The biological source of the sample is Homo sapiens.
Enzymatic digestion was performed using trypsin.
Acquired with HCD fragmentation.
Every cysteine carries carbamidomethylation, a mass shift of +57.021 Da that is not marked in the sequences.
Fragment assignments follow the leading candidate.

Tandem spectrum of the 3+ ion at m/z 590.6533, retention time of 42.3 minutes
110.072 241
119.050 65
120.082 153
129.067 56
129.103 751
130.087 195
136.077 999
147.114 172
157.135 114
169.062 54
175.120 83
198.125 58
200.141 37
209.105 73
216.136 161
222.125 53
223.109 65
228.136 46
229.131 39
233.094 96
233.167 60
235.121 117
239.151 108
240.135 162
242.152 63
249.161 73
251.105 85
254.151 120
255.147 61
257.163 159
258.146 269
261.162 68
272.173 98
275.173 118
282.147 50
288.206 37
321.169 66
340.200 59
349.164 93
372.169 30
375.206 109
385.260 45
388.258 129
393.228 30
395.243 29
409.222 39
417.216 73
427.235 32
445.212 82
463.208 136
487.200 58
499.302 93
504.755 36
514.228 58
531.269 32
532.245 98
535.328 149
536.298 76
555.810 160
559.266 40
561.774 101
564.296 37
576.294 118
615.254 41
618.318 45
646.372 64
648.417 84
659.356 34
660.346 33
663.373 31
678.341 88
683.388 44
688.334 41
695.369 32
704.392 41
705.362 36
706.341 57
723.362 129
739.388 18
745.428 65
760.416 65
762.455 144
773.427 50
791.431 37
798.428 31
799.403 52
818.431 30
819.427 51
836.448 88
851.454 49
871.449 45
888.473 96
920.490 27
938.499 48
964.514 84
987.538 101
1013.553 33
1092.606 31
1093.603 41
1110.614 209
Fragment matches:
| m/z | ion |
|---|---|
| 147.114 | y1 |
| 275.173 | y2 |
| 388.258 | y3 |
| 535.328 | y4 |
| 648.417 | y5 |
| 762.455 | y6 |
| 1013.553 | y9 |
| 1110.614 | y10 |
| 555.810 | y10²⁺ |
| 663.373 | y12²⁺ |
| 169.062 | b2 |
| 282.147 | b3 |
| 445.212 | b4 |
| 532.245 | b5 |
| 660.346 | b6 |
| 504.755 | b10²⁺ |
| 561.774 | b11²⁺ |
| 618.318 | b12²⁺ |
| 129.103 | y1-H2O |
| 130.087 | y1-NH3 |
| 257.163 | y2-H2O |
| 258.146 | y2-NH3 |
| 745.428 | y6-NH3 |
| 514.228 | b5-H2O |
| 739.388 | b7-H2O |
| 254.151 | a3 |
| 417.216 | a4 |
| 198.125 | internal SK-H2O |
| 200.141 | internal NL-CO |
| 216.136 | internal SK |
| 223.109 | internal YS-CO |
| 228.136 | internal NL |
| 233.094 | internal YS-H2O |
| 233.167 | internal LF-CO |
| 242.152 | internal IQ |
| 251.105 | internal YS |
| 261.162 | internal LF |
| 340.200 | internal KPGG |
| 349.164 | internal PGGH |
| 375.206 | internal NLF |
| 463.208 | internal PGGHN |
| 576.294 | internal PGGHNL |
| 110.072 | Imm-H |
| 120.082 | Imm-F |
| 136.077 | Imm-Y |
Call: [Gln->pyro-Glu]-QGIYSKPGGHNLFIQK
How sure: 99%
Modifications: cyclisation to pyroglutamate on the N-terminus; Theoretical neutral mass: 1768.9261 Da; Precursor error: +6.8 ppm; Matched intensity: 65%; From protein: Guanylate-binding protein 5 (GBP5, Q96PP8); Residues: 422-437; Residues whose order the peaks leave open: Q1-G2, G8-H10